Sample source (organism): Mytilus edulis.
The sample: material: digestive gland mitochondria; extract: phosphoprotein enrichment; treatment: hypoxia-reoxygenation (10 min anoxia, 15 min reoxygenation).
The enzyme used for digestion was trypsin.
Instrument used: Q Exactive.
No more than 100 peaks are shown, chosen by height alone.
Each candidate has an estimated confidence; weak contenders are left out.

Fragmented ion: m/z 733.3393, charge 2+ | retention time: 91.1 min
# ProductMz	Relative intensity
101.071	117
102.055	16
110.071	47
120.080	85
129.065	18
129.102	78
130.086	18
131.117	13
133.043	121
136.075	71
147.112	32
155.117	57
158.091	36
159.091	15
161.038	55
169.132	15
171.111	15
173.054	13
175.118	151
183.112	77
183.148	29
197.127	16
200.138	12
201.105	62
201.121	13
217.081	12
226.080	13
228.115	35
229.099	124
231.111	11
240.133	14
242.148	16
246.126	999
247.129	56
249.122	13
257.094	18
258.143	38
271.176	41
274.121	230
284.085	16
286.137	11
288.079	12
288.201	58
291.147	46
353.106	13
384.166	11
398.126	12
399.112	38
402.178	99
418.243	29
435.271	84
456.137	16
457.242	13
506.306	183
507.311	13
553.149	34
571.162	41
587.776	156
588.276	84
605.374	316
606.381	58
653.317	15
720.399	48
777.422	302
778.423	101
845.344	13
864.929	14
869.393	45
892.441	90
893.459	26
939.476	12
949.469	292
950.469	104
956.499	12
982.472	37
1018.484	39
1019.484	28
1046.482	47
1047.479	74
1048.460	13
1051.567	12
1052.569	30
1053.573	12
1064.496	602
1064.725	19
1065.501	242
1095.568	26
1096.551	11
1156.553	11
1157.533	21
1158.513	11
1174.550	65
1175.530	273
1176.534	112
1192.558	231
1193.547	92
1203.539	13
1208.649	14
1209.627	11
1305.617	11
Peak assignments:
101.07  Q immonium
120.08  F immonium
133.04  a1
158.09  y1-NH3
171.11  int VA
173.05  int N[Deamidated]G
175.12  y1
242.15  int LQ
246.13  a2
247.13  a2 isotope
271.18  y2-NH3
274.12  b2
286.14  int DVA
288.08  int N[Deamidated]GD
288.20  y2
384.17  b3-H2O
402.18  b3
418.24  y3-NH3
435.27  y3
506.31  y4
507.31  y4 isotope
587.78  y11-H2O++
588.28  y11-H2O++ isotope
605.37  y5
606.38  y5 isotope
653.32  y12++
720.40  y6
777.42  y7
778.42  y7 isotope
892.44  y8
949.47  y9
950.47  y9 isotope
1046.48  y10-H2O
1064.50  y10
1065.50  y10 isotope
1174.55  y11-H2O
1175.53  y11-NH3
1176.53  y11-NH3 isotope
1192.56  y11
Sequence: C[Carbamidomethyl]LQN[Deamidated]GDGDVAFLR
Probability: 99%
Competing matches: nothing close
Mods: carbamidomethylation on C1 and deamidation on N4; Molecular formula: C61H96N18O22S; Calculated monoisotopic mass: 1464.6667 Da; Bonds covered: 12 of 12; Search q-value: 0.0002; Protein match: MFI2 (MEDL_31881, A0A8S3SAT8); Location: 141-153; Organism: Mytilus edulis; Residues whose order the peaks leave open: none